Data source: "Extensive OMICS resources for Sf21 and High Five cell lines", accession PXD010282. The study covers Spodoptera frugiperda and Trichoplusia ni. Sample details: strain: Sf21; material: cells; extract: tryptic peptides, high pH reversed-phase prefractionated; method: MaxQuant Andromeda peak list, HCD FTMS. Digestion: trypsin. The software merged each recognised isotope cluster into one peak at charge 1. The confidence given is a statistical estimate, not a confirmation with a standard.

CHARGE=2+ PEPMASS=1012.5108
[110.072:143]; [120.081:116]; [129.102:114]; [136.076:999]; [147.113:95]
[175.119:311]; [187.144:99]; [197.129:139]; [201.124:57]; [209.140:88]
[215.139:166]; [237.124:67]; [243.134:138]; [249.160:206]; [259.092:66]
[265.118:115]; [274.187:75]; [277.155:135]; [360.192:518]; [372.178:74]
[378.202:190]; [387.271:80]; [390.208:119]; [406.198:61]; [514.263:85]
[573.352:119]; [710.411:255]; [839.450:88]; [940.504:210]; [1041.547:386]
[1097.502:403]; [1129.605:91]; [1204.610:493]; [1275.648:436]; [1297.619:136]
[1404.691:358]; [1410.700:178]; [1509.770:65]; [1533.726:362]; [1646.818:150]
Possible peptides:
- LTYLEEAYTTEHWLVR (prob. 0.99)
Elemental formula: C94H138N22O28; Theoretical neutral mass: 2023.0051 Da; Precursor error: +1.0 ppm; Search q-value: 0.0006; Neutral mass: 2023.007 Da
Explained peaks:
- 136.076: imm(Y)
- 360.192: b3-H2O
- 1204.610: y9
- 1275.648: y10
- 1041.547: y8
- 1533.726: y12
- 1404.691: y11
- 175.119: y1
- 710.411: y5
- 940.504: y7
- 249.160: int(YL-CO)
- 378.202: b3
- 215.139: b2
- 1646.818: y13
- 110.072: imm(H)
- 197.129: b2-H2O
- 243.134: int(LE)
- 277.155: int(YL)
- 573.352: y4
- 265.118: int(TY)
- 187.144: a2
- 839.450: y6
- 387.271: y3
- 274.187: y2
- 372.178: int(LEE)
- 237.124: int(TY-CO)
- 259.092: int(EE)
- 406.198: int(YLE)